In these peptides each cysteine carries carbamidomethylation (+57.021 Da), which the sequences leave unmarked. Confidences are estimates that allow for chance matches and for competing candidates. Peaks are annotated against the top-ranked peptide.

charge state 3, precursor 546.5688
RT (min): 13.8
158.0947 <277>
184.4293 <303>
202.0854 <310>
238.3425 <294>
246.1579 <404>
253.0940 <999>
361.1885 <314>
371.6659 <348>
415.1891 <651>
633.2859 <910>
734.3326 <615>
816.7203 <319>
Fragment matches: {"246.1579": "y2", "633.2859": "y5", "734.3326": "y6", "253.0940": "b2", "158.0947": "y1-17"}
Call: DHYKDNMTEEEAR - 90%
Modified residues: none; Mass error: +3.6 ppm; Intensity explained: 56%; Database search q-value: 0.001; Observed mass: 1636.685 Da; Residues the ladder does not order: D1-H2, Y3-M7, A12-R13

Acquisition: Conditions of this sample: organism: Plasmodium falciparum; strain: NF54; extract: streptavidin pull-down of biotinylated proteins; method: nanoLC-MS/MS Orbitrap Exploris 480 DDA positive mode. Protein digestion was performed with trypsin. Fragmentation = HCD.